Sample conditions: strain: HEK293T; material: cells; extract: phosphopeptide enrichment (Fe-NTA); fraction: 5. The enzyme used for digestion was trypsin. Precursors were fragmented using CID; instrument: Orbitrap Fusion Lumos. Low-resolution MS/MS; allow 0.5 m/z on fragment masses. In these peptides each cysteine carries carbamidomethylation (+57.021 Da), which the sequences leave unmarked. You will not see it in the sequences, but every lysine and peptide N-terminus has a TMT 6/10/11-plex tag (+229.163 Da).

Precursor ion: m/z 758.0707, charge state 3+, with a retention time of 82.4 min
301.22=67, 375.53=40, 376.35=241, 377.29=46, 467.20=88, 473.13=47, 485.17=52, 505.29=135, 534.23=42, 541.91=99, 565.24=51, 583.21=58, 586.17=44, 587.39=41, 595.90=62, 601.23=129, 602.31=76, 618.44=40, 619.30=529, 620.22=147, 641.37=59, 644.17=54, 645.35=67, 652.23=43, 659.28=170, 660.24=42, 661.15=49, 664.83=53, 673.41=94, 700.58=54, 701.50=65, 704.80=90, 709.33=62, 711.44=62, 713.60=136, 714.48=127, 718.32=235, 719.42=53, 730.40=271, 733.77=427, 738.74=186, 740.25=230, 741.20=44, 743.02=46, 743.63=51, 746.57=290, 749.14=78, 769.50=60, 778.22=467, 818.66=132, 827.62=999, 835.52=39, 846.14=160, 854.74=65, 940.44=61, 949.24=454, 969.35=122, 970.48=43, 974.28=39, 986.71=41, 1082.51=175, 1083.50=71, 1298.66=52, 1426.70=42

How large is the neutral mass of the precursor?
A neutral mass of 2271.190 Da follows from (m/z − 1.00728) × 3.

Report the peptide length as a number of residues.
The peptide is 16 residues long.

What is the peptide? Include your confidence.
APS[Phospho]PPPLLTDQQVNEK
Assignment confidence: high

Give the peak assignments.
301.22 b1; 376.35 y1; 377.29 y1 isotope; 467.20 b3-H3PO4; 505.29 y2; 541.91 b8(2+); 565.24 b3; 583.21 b9-H2O(2+); 595.90 y8(2+); 601.23 y3-H2O or b10-H3PO4(2+); 619.30 y3; 620.22 y3 isotope; 652.23 y9(2+); 664.83 b11-H3PO4(2+); 704.80 b11-H2O(2+); 713.60 b11(2+); 718.32 y4; 719.42 y4 isotope; 778.22 b12(2+) or b13-H3PO4(2+); 818.66 b13-H2O(2+); 827.62 b13(2+); 835.52 b14-H3PO4(2+); 949.24 b15(2+); 969.35 b7; 970.48 b7 isotope; 1082.51 b8; 1083.50 b8 isotope; 1298.66 b10; 1426.70 b11

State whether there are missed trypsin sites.
Zero missed sites.